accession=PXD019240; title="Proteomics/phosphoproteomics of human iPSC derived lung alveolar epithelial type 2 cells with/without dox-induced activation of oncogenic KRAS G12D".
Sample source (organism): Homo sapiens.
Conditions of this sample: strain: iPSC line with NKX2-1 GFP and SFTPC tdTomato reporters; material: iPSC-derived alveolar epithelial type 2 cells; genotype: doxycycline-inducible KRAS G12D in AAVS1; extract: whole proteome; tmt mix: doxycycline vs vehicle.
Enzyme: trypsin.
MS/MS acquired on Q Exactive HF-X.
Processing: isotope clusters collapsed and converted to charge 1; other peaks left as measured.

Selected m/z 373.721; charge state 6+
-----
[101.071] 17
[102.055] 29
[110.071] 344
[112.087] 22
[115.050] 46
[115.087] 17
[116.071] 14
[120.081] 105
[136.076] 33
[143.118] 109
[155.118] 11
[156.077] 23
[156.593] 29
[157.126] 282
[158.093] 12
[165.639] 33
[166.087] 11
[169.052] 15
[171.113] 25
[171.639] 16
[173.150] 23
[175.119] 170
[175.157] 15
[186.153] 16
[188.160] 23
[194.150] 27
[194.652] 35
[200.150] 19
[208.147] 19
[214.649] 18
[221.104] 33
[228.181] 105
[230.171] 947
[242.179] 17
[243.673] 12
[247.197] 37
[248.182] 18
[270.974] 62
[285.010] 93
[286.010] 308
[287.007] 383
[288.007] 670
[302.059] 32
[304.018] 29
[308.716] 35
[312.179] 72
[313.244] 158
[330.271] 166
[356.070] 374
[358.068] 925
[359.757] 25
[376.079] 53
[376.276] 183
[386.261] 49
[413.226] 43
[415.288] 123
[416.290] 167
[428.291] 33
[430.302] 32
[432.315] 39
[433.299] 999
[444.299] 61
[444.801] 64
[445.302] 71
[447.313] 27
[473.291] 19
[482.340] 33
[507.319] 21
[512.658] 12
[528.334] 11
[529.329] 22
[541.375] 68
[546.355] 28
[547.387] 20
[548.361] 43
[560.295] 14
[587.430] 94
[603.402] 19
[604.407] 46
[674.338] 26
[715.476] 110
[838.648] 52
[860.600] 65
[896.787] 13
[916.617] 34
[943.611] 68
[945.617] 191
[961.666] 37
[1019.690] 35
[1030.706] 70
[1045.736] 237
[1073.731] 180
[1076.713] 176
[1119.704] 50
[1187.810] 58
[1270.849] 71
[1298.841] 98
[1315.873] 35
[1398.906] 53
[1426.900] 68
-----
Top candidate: (tmt)-K(tmt)EK(tmt)PQQHNFTHR
Conf.: probable
Formula: C91[13C]12H164N27[15N]3O25; Calculated monoisotopic mass: 2236.2798 Da; Matched intensity: 26%; Cleavages seen: 9 of 11; Source protein: Transducin beta-like protein 2 (TBL2, Q9Y4P3); Residues: 69-80; Species: Homo sapiens; Measured neutral mass: 2236.282 Da; Order not fixed by the main ion series: E2-K3, P4-Q5
Labelled peaks:
175.119,y1 +R
312.179,y2 +H
156.593,y2++
413.226,y3 +T
560.295,y4 +F
674.338,y5 +N
587.430,b1 +(tmt)-K(tmt)
1073.731,b3 +EK(tmt)
1298.841,b5 +PQ
1426.900,b6 +Q
158.093,y1-NH3
1045.736,a3
1270.849,a5
1398.906,a6
101.071,immonium Q
102.055,immonium E
110.071,immonium H
112.087,immonium R-NH3
120.081,immonium F
230.171,intact tag